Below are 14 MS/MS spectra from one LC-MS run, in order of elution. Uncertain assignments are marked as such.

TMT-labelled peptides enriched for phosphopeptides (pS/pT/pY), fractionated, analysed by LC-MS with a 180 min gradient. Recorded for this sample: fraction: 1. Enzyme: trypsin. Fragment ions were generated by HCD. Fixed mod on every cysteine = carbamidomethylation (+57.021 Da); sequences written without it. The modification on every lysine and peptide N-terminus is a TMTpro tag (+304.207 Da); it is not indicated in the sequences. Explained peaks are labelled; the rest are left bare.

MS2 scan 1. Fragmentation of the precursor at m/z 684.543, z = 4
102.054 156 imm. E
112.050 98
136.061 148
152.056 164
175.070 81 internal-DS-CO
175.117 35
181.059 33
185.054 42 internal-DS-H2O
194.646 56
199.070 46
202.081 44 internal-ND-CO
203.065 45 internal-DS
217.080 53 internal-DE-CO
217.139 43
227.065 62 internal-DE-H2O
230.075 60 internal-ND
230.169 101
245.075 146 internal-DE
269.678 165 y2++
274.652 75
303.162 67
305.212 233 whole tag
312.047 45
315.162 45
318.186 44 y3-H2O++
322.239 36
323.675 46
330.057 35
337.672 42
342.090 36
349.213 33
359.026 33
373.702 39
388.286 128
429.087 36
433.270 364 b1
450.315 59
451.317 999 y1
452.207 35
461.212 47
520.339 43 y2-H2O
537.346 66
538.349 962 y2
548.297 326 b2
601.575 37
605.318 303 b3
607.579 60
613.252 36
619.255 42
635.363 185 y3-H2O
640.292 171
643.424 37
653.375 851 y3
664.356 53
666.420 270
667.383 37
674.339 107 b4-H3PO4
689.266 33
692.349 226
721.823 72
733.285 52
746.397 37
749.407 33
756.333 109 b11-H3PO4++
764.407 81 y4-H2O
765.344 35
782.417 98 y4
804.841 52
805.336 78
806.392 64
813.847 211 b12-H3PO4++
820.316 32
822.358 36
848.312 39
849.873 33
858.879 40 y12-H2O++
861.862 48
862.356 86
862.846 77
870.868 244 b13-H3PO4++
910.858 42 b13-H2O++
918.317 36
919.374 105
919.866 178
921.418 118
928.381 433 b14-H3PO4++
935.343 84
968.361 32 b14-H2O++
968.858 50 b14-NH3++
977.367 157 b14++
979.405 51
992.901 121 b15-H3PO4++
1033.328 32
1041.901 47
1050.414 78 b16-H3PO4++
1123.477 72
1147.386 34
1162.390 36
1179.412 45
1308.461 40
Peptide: QN(deam)GS(ph)NDSDRYSDNDEDSK
Conf.: highly likely, 85%
Modified residues: deamidation on N2 and phosphorylation on S4 | Chemical formula: C93[13C]14H166N27[15N]4O50P

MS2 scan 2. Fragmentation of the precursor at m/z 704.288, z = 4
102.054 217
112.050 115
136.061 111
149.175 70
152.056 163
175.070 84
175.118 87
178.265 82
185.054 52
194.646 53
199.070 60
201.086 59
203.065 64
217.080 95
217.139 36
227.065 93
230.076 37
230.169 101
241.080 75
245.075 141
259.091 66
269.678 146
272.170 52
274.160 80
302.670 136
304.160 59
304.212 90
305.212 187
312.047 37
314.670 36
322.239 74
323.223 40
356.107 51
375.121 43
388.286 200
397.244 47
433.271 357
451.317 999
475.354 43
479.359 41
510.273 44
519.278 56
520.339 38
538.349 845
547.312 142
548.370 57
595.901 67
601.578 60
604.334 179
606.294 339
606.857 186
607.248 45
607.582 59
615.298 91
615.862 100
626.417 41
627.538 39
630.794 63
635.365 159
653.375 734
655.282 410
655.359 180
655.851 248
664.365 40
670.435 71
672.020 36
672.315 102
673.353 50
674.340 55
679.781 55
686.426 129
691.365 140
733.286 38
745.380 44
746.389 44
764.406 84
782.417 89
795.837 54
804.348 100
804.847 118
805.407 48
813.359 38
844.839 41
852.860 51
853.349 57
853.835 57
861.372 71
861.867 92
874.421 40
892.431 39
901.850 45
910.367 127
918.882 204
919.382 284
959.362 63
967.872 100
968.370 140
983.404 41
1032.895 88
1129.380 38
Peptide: no reliable match

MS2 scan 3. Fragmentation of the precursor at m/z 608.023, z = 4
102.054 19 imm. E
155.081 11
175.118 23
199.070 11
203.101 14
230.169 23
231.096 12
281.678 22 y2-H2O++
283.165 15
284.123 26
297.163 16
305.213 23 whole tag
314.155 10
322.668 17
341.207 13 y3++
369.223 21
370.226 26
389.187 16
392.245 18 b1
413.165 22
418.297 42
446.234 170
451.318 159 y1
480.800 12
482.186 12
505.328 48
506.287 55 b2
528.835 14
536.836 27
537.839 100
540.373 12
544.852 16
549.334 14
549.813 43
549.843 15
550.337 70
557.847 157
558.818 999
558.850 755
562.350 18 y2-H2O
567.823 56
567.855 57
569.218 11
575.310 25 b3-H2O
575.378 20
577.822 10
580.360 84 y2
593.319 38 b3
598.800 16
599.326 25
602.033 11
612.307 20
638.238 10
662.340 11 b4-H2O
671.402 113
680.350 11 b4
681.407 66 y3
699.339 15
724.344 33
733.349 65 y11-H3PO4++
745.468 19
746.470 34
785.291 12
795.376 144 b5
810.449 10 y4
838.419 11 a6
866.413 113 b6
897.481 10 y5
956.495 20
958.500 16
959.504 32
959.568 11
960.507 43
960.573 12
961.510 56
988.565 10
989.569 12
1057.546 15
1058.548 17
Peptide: SNSSDAPGEES(ph)SSETEK
Conf.: about even, 55%
Also possible: SNSSDAPGEESS(ph)SETEK [about even, 40%]
The peaks do not settle the modification site.

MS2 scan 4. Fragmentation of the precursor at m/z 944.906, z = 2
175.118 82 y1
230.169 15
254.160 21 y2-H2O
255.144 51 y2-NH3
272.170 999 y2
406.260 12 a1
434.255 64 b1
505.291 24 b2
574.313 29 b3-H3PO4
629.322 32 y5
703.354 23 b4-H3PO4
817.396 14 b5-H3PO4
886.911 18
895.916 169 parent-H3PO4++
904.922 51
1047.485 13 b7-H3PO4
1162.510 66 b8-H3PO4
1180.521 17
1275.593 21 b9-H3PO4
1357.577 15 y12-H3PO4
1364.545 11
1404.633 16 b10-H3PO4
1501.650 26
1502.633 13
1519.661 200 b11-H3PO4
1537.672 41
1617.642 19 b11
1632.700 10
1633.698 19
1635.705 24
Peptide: EAS(ph)ENETDIEDPR
Conf.: highly likely, 90%
Also possible: EASENET(ph)DIEDPR [less likely, 5%]
The peaks do not settle the modification site.
Modified residues: phosphorylation on S3 | Chemical formula: C67[13C]7H119N18[15N]2O35P

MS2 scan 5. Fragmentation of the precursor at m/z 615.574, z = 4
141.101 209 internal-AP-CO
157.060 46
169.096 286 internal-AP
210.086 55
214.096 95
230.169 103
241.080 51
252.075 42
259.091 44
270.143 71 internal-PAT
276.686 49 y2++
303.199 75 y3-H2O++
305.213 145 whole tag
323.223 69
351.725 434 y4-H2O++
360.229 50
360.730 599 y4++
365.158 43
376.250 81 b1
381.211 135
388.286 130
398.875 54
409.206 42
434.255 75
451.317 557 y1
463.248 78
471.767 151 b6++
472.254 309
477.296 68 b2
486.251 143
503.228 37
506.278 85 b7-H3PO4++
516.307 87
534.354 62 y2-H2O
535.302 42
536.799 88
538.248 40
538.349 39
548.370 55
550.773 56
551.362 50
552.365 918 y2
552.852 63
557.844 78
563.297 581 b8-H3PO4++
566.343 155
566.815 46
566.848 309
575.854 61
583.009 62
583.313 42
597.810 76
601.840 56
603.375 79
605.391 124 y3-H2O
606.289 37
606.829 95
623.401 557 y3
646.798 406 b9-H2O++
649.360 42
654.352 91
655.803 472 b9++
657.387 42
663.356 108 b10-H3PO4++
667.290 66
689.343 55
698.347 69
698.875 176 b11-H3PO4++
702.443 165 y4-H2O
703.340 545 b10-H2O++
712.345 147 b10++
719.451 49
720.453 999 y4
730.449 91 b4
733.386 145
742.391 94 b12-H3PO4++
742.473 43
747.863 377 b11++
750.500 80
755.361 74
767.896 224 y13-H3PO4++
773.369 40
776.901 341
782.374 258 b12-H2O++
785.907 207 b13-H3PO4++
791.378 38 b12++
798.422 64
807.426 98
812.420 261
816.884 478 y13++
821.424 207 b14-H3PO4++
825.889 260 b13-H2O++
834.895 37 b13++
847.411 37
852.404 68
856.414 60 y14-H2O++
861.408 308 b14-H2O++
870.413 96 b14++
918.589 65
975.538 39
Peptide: ATPRPDS(ph)NSLASSAPATK
Conf.: almost certain, 98%
Modified residues: phosphorylation on S7 | Chemical formula: C89[13C]14H174N25[15N]4O37P

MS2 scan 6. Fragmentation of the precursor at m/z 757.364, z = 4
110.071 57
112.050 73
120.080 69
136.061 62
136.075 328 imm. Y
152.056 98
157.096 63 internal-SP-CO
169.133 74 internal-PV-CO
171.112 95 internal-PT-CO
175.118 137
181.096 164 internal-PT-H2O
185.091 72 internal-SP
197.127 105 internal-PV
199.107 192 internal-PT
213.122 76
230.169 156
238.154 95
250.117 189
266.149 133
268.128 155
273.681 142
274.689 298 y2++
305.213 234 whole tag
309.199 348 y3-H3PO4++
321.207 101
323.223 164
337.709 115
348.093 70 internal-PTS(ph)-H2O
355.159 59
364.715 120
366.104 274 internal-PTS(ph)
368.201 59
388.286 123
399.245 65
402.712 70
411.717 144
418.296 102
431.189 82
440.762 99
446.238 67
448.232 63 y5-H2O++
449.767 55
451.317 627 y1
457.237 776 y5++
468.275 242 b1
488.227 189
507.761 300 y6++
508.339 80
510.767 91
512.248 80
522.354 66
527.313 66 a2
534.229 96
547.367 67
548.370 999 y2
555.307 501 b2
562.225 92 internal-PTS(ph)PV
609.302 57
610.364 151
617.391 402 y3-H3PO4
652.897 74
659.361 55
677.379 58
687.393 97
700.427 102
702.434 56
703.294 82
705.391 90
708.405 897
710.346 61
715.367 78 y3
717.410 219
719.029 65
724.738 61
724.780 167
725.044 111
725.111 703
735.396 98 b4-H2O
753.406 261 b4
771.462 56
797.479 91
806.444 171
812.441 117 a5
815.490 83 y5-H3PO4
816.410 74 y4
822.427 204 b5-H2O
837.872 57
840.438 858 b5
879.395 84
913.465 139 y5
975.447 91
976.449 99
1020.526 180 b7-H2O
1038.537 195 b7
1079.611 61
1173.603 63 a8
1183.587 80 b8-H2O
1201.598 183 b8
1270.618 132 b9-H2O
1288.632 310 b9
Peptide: YSPTSPTYSPTS(ph)PVYTPTS(ph)PK
Conf.: more likely than not, 75%
Also possible: YSPTSPTYSPT(ph)SPVYTPTS(ph)PK [less likely, 10%]
The peaks do not settle the modification site.

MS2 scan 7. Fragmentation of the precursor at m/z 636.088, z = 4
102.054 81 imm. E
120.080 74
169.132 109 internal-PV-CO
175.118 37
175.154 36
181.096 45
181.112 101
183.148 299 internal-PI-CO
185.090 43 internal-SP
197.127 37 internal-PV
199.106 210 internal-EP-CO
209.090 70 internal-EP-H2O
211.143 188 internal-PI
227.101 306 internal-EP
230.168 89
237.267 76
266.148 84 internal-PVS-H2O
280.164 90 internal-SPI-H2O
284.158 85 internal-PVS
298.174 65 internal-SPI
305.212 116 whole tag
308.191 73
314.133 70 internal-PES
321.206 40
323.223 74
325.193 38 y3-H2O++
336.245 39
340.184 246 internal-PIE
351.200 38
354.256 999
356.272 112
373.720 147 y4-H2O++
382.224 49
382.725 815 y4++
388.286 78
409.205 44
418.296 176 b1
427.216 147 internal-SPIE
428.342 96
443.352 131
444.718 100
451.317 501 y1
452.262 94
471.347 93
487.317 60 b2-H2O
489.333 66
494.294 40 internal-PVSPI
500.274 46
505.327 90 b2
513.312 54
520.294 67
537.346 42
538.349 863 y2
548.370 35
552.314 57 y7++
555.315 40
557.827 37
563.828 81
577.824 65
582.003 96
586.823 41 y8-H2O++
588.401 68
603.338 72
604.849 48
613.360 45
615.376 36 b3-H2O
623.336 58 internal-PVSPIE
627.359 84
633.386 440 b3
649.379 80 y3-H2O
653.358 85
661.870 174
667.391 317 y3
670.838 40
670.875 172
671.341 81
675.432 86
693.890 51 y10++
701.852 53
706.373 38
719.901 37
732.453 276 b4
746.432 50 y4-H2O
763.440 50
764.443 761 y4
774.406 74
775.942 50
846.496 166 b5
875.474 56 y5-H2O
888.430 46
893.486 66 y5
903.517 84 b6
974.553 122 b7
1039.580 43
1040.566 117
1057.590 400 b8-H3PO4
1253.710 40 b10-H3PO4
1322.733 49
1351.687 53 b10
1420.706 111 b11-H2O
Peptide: LSQVNGAT(ph)PVSPIEPESK
Conf.: almost certain, 99%
Modified residues: phosphorylation on T8 | Chemical formula: C96[13C]14H184N23[15N]4O38P

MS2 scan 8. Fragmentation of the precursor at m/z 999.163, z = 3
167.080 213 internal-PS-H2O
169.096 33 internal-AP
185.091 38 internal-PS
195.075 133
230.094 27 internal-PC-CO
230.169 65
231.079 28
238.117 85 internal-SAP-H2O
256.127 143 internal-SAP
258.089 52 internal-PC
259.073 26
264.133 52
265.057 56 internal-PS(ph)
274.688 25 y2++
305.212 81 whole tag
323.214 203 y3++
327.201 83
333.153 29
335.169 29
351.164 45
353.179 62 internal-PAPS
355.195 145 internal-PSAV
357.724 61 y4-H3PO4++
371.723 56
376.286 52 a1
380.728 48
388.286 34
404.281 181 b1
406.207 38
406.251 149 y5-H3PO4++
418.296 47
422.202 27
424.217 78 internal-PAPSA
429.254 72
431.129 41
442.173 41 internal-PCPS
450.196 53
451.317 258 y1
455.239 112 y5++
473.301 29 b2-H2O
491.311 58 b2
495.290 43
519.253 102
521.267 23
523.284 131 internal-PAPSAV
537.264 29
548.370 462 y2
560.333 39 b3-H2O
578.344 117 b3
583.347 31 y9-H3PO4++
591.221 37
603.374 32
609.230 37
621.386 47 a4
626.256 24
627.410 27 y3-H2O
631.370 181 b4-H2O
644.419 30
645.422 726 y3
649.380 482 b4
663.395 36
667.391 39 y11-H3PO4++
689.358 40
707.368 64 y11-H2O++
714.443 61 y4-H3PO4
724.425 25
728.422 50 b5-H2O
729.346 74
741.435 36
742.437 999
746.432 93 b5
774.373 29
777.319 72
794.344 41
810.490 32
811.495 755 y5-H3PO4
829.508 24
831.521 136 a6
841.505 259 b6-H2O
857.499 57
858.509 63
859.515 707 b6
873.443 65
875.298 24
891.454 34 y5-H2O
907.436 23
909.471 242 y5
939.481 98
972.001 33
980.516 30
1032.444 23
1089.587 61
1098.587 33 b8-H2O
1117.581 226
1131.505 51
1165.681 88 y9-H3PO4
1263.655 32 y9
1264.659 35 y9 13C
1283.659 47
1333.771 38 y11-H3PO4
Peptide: VSSAPIPCPSPS(ph)PAPSAVPS(ph)PPK
Conf.: about even, 60%
Also possible: VSSAPIPCPS(ph)PSPAPSAVPS(ph)PPK [less likely, 35%]
The peaks do not settle the modification site.

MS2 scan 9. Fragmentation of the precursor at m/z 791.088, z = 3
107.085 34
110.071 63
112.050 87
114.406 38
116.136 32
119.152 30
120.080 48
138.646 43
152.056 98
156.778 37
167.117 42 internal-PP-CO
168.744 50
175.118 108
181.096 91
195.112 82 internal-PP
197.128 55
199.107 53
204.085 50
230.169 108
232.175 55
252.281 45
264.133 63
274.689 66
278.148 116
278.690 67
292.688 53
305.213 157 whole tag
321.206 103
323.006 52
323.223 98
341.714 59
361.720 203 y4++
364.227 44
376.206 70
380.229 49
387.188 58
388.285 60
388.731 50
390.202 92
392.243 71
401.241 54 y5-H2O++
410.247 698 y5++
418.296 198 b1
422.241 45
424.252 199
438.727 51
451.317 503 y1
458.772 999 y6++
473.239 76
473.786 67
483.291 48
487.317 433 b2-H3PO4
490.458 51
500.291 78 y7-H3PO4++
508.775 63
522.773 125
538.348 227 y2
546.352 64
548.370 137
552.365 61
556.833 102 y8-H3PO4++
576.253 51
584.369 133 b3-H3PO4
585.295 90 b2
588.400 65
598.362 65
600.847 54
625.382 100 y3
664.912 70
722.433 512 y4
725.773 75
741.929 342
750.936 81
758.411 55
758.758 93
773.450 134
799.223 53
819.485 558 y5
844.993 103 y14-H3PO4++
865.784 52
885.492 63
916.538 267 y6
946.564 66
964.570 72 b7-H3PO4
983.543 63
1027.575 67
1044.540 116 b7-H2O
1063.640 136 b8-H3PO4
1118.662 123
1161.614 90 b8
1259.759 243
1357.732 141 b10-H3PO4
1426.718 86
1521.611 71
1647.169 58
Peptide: IS(ph)PPPSVVLT(ph)PPPSSK
Conf.: almost certain, 98%
Modified residues: phosphorylation on S2 and phosphorylation on T10 | Chemical formula: C90[13C]14H175N19[15N]4O34P2

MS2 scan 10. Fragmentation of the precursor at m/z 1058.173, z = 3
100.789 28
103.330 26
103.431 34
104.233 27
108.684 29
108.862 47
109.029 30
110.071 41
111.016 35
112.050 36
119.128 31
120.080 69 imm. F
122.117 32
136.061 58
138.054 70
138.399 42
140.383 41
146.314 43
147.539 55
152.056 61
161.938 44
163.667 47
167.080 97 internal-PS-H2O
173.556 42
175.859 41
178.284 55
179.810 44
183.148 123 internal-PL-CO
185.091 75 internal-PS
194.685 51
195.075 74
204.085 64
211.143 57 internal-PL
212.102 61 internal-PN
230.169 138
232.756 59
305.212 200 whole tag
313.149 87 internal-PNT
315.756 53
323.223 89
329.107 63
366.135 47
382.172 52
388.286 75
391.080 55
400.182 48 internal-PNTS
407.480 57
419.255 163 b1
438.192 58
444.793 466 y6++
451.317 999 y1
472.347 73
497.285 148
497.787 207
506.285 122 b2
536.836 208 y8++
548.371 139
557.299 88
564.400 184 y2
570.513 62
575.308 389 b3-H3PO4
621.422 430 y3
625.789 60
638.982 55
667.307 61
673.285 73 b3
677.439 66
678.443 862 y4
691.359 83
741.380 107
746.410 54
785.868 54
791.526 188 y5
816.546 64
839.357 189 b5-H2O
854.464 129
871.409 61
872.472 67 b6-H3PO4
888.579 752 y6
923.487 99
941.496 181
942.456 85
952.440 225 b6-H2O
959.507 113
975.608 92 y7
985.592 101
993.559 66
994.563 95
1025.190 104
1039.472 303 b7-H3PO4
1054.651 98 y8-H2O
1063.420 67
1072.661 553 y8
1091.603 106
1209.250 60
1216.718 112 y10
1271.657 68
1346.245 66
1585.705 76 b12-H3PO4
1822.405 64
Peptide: NSS(ph)PSIS(ph)PNTSFASDGSPSPLGGIK
Conf.: about even, 50%
Also possible: NSS(ph)PSISPNTS(ph)FASDGSPSPLGGIK [less likely, 30%]; NSS(ph)PSISPNTSFAS(ph)DGSPSPLGGIK [less likely, 5%]; NSS(ph)PS(ph)ISPNTSFASDGSPSPLGGIK [less likely, 5%]
The peaks do not settle the modification site.

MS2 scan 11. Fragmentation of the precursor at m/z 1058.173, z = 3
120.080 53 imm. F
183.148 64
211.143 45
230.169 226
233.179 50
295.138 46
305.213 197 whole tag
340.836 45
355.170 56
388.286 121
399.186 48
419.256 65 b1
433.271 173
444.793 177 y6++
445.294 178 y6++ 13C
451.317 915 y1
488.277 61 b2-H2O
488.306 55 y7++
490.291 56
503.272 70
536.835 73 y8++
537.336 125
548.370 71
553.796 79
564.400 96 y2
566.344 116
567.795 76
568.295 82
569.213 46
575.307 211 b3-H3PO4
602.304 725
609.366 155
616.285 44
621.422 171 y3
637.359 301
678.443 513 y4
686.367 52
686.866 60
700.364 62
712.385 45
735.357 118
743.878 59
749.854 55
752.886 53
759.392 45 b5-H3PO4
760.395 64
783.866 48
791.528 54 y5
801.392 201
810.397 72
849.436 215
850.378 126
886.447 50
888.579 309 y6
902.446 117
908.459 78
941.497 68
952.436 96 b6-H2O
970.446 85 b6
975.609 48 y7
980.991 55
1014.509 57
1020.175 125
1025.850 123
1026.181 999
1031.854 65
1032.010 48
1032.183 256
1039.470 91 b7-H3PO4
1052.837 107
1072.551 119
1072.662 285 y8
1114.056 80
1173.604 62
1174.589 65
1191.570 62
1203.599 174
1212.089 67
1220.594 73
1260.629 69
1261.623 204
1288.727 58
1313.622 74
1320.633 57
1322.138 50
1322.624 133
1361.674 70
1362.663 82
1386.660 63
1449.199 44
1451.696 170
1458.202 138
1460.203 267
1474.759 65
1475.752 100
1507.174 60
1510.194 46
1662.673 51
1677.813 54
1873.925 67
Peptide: NSS(ph)PSIS(ph)PNTSFASDGSPSPLGGIK
Conf.: about even, 55%
Also possible: NS(ph)SPSIS(ph)PNTSFASDGSPSPLGGIK [less likely, 20%]; NSS(ph)PSISPNTSFASDGS(ph)PSPLGGIK [less likely, 5%]
The peaks do not settle the modification site.

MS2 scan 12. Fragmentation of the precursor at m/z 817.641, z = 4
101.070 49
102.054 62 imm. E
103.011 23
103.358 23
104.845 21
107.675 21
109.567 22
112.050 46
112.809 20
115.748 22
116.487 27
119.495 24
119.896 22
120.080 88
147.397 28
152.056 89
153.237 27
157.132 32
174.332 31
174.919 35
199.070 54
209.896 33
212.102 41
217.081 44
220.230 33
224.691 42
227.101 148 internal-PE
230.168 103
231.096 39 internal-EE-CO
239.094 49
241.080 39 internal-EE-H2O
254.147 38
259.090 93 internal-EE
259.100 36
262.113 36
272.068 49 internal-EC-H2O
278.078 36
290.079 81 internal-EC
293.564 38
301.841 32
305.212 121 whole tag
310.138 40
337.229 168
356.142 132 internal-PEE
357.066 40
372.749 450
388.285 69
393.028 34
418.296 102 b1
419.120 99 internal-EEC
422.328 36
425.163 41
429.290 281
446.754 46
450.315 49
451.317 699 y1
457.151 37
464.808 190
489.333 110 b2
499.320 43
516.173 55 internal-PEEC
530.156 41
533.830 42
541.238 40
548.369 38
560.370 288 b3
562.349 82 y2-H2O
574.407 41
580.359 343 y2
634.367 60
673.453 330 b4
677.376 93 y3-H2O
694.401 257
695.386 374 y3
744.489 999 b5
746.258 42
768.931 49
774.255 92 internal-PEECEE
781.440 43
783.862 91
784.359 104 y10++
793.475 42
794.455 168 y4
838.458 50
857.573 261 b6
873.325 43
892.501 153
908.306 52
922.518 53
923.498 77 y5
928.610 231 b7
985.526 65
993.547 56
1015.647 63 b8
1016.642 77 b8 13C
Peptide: LAALALASS(ph)ENSSTPEECEEVN(deam)EK
Conf.: about even, 40%
Also possible: LAALALASSENSST(ph)PEECEEVNEK isolated at M+1 [less likely, 15%]; LAALALASS(ph)EN(deam)SSTPEECEEVNEK [less likely, 10%]; LAALALASS(ph)ENSSTPEECEEVNEK isolated at M+1 [less likely, 5%]

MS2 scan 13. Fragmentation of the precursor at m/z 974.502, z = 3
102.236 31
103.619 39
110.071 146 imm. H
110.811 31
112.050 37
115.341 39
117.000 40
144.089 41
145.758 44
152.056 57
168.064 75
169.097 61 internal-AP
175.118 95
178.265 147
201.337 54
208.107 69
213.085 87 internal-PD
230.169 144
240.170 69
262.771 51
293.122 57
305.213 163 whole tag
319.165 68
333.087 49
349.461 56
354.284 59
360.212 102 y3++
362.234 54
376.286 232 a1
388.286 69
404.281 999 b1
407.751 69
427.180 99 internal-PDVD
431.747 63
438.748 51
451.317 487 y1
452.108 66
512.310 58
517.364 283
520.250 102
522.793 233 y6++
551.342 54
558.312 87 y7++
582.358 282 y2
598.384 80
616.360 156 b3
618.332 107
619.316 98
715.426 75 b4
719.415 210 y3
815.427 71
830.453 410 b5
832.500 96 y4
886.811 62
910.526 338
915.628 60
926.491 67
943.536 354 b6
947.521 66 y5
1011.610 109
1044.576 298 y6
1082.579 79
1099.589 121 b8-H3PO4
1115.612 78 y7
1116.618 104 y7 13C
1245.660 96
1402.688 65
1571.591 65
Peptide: VPDVDISS(ph)PGINVEAPDIHMK
Conf.: highly likely, 85%
Also possible: VPDVDIS(ph)SPGINVEAPDIHMK [less likely, 15%]
The peaks do not settle the modification site.
Modified residues: phosphorylation on S8 | Chemical formula: C113[13C]14H208N27[15N]4O42PS

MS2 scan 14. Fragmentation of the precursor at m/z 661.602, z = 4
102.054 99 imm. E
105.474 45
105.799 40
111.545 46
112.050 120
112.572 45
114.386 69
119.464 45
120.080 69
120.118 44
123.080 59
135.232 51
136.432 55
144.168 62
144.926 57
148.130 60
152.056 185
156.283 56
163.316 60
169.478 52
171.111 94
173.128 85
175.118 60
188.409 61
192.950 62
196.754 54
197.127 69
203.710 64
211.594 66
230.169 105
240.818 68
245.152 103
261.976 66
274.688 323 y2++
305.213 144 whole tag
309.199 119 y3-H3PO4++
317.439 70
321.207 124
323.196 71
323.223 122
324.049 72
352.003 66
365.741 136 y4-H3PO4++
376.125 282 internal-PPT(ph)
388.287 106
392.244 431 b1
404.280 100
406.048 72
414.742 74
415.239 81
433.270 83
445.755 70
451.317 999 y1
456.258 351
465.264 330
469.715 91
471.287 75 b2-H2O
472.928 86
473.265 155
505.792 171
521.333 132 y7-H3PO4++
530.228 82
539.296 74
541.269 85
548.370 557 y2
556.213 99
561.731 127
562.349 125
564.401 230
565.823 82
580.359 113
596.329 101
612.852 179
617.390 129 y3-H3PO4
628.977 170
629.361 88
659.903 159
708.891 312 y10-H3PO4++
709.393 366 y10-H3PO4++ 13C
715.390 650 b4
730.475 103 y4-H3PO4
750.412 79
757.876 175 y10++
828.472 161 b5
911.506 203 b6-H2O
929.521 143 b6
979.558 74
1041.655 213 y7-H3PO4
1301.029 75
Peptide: SPPEITVTPPT(ph)PTLLS(ph)PK
Conf.: highly likely, 85%
Also possible: SPPEITVT(ph)PPTPTLLS(ph)PK [less likely, 10%]
The peaks do not settle the modification site.
Modified residues: phosphorylation on T11 and phosphorylation on S16 | Chemical formula: C102[13C]14H195N21[15N]4O39P2